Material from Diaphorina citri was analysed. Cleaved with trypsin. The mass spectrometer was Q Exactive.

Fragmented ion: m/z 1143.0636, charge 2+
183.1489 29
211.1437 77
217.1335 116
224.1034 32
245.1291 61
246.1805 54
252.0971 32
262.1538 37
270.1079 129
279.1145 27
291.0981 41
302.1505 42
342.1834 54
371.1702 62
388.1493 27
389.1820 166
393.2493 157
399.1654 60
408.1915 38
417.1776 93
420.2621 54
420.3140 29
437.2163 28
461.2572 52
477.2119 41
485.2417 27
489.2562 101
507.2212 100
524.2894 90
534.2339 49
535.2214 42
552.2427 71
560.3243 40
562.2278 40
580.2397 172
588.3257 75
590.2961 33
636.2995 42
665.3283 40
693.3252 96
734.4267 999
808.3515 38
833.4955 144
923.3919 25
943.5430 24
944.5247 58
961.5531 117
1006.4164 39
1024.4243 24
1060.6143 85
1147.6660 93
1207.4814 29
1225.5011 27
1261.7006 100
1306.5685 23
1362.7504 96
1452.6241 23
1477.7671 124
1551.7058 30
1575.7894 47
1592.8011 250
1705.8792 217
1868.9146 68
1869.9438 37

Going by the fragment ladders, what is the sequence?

Taking the precursor at m/z 1143.0636 with its charge of 2+, we get a neutral mass of 2284.113 Da.

From the C-terminus, the y series, with water plus one proton (19.018) as its origin:
y2 246.1805: +227.1627 = tentatively K + V, order unknown
y3 393.2493: +147.0688 = F
y4 524.2894: +131.0401 = M
y6 734.4267: +210.1373 = tentatively L/I + P, order unknown
y7 833.4955: +99.0688 = V
y8 961.5531: +128.0576 = Q
y9 1060.6143: +99.0612 = V
y10 1147.6660: +87.0517 = S
y11 1261.7006: +114.0346 = N
y12 1362.7504: +101.0498 = T
y13 1477.7671: +115.0167 = D
y14 1592.8011: +115.0340 = D
y15 1705.8792: +113.0781 = L/I
End of the y ladder to MH+: 579.24 = a gap of unknown composition

b series, N-terminal end first, starting from the mass of a proton (1.007):
b(n) 270.1079: +269.1006 = a gap of unknown composition
b(n) 417.1776: +147.0697 = F
b(n) 580.2397: +163.0621 = Y
b(n) 693.3252: +113.0855 = L/I
b(n) 808.3515: +115.0263 = D
b(n) 1024.4243: +216.0728 = tentatively D + T, or E + S, order unknown
b(n) 1225.5011: +201.0768 = tentatively N + S, order unknown
b(n) 1452.6241: +227.1230 = tentatively A + R, or L/I + N, or Q + V, order unknown
b(n) 1551.7058: +99.0817 = V

The steps fix <gap 269.1006>FYLDDTNSVQV<gap 210.1373>MF<gap 227.1627>, where a mass stands for residues that they leave open. L = Leu or Ile.

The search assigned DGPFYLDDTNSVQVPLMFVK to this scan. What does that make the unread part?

269.1006 Da is DGP, whose residues add up to 269.101.
210.1373 Da is PL, whose residues add up to 210.137.
227.1627 Da is VK, whose residues add up to 227.163.
Calculated mass 2284.109 Da; observed 2284.113 Da.

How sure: 99%
Ions assigned: 183.15 is int PL-CO | 211.14 is int PL | 217.13 is int PF-CO | 245.13 is int PF | 246.18 is y2 | 252.10 is b3-H2O | 270.11 is b3 | 279.11 is int MF | 302.15 is int GPF | 342.18 is int PLM | 389.18 is a4 | 393.25 is y3 | 399.17 is b4-H2O | 408.19 is int PFY | 417.18 is b4 | 489.26 is int PLMF | 524.29 is y4 | 552.24 is a5 | 562.23 is b5-H2O | 580.24 is b5 | 636.30 is int PFYLD | 665.33 is a6 | 693.33 is b6 | 734.43 is y6 | 808.35 is b7 | 833.50 is y7 | 944.52 is y8-NH3 | 961.55 is y8 | 1006.42 is b9-H2O | 1024.42 is b9 | 1060.61 is y9 | 1147.67 is y10 | 1207.48 is b11-H2O | 1225.50 is b11 | 1261.70 is y11 | 1306.57 is b12-H2O | 1362.75 is y12 | 1452.62 is b13 | 1477.77 is y13 | 1551.71 is b14 | 1575.79 is y14-NH3 | 1592.80 is y14 | 1705.88 is y15